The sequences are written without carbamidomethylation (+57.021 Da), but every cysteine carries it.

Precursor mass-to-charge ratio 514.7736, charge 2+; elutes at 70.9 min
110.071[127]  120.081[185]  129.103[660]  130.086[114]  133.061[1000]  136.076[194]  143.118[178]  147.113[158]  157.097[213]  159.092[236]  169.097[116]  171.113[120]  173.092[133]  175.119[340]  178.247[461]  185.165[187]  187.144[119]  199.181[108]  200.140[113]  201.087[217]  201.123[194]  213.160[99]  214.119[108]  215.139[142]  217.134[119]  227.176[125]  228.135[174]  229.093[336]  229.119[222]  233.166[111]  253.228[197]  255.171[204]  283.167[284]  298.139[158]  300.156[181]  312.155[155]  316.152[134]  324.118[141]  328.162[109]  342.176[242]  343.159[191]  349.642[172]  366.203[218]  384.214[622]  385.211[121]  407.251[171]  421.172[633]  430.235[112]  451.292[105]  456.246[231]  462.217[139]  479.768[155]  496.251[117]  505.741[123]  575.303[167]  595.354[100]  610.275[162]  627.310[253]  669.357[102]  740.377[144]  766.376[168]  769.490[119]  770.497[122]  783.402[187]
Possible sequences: {"GVLDAVNNIN": "firm"}
PTMs: none
Mass error: +2.7 ppm
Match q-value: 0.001
Observed mass: 1027.533 Da
Assigned peaks: a2 at 129.103 | y1 at 133.061 | b2 at 157.097 | y2-H2O at 228.135 | y2-NH3 at 229.119 | int(LDA) at 300.156 | int(VNN) at 328.162 | y3-H2O at 342.176 | y3-NH3 at 343.159 | b4 at 385.211 | b5 at 456.246 | y6-NH3 at 627.310 | b7 at 669.357 | b8-NH3 at 766.376 | b8 at 783.402

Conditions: The sample material stems from Moorella thermoacetica ATCC 39073. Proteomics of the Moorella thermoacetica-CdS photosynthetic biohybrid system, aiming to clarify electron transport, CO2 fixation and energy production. The sample: strain: ATCC 39073. The proteins were cleaved with trypsin. Recorded with HCD fragmentation (instrument: Orbitrap Fusion Lumos).